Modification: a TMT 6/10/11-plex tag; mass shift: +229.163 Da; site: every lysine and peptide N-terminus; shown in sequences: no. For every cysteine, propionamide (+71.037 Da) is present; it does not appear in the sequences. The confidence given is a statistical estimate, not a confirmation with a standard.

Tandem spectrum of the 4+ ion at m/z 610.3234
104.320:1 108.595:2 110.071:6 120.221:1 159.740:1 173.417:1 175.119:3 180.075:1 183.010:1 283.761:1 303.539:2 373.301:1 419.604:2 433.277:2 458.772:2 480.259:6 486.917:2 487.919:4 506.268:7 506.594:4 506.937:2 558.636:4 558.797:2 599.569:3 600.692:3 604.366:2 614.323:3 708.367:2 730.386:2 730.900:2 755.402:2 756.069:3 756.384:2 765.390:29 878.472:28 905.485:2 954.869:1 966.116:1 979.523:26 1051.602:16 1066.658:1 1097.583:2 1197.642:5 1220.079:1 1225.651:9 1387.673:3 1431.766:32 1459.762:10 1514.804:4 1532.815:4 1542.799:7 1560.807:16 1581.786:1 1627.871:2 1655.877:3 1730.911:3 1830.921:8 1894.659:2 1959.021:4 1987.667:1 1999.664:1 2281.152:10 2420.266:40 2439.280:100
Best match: KFMADCPHTIGVEFGTR
ID confidence: very strong
Next best: n/a
Modified residues: only the fixed ones; Theoretical neutral mass: 2437.2652 Da; Bond coverage: 10 of 16; From protein: Ras-related protein Rab-14 (Rab14, Q91V41); Residues: 35-51; Protein's organism: Mus musculus; Measured neutral mass: 2437.264 Da; Stretches of unproven order: K1-M3, A4-D5, V12-E13, F14-T16
Identified fragments:
104.320 1 ?
108.595 2 ?
110.071 6 imm H
120.221 1 ?
159.740 1 ?
173.417 1 ?
175.119 3 y1
180.075 1 ?
183.010 1 ?
283.761 1 ?
303.539 2 ?
373.301 1 ?
419.604 2 ?
433.277 2 b3^2+
458.772 2 ?
480.259 6 y4
486.917 2 ?
487.919 4 ?
506.268 7 ?
506.594 4 ?
506.937 2 ?
558.636 4 b10^3+
558.797 2 y10^2+
599.569 3 ?
600.692 3 ?
604.366 2 ?
614.323 3 ?
708.367 2 y6
730.386 2 b8^2+
730.900 2 ?
755.402 2 b16^3+
756.069 3 ?
756.384 2 ?
765.390 29 y7
878.472 28 y8
905.485 2 ?
954.869 1 ?
966.116 1 ?
979.523 26 y9
1051.602 16 b5
1066.658 1 ?
1097.583 2 ?
1197.642 5 ?
1220.079 1 ?
1225.651 9 b6
1387.673 3 y12
1431.766 32 a8
1459.762 10 b8
1514.804 4 ?
1532.815 4 a9
1542.799 7 b9-18
1560.807 16 b9
1581.786 1 ?
1627.871 2 ?
1655.877 3 b10-18
1730.911 3 b11
1830.921 8 ?
1894.659 2 ?
1959.021 4 b13
1987.667 1 ?
1999.664 1 ?
2281.152 10 ?
2420.266 40 ?
2439.280 100 ?

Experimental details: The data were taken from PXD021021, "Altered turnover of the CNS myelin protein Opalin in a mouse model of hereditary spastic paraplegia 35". Species sampled: Mus musculus. Experimental condition: material: brain myelin; mixed conditions: wild type and FA2H knockout at 6, 13 and 17 months. Proteolytic enzyme: trypsin. The instrument was LTQ Orbitrap Velos. Note that fragments of known charge are reported as if singly charged.